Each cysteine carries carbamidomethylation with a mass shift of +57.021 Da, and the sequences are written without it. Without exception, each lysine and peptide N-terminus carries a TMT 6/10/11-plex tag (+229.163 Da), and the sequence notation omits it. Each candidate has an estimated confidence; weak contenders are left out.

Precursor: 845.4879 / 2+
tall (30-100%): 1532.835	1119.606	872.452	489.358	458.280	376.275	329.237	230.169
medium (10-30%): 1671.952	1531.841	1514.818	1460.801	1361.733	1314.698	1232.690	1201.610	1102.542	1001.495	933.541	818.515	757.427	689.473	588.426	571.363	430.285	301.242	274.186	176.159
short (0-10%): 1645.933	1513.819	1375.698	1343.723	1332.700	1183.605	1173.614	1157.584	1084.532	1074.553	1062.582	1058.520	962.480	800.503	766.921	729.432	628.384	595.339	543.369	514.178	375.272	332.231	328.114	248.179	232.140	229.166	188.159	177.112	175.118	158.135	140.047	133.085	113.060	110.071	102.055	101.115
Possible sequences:
#1 VEIGEDETVLK 0.99
Formula: C69[13C]8H130N14[15N]2O25
Precursor error: +0.6 ppm
Share of listed intensity explained: 73%
From protein: UV excision repair protein RAD23 (NEMVEDRAFT_v1g246958, A7SRL4)
Protein positions: 15-25
Protein's organism: Nematostella vectensis
Order not shown by the fragments: none
What each peak is: intact tag 230.17; b_2+ 458.28; y_1+ 376.28; b_1+ 329.24; y_2+ 489.36; b_6+ 872.45; y_8+ 1119.61; a_1+ 301.24; y_5+ 818.52; b_3+ 571.36; y_10+ 1361.73; b_8+ 1102.54; y_9+ 1232.69; b_9+ 1201.61; y_4+ 689.47; b_10+ 1314.70; b_5+ 757.43; b_7+ 1001.50; y_3+ 588.43; y_6+ 933.54; a_2+ 430.29; b_4+ 628.38; a_3+ 543.37; b_8-H2O+ 1084.53; b_9-H2O+ 1183.61; y_7+ 1062.58; y_10-H2O+ 1343.72; a_8+ 1074.55; a_5+ 729.43; y_5-H2O+ 800.50; a_9+ 1173.61; immonium E 102.06

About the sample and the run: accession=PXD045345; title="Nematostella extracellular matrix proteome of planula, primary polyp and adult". Sample: Nematostella vectensis. Sample conditions: material: decellularized mesoglea (extracellular matrix). Digestion enzyme: trypsin. For these measurements the instrument was Q Exactive.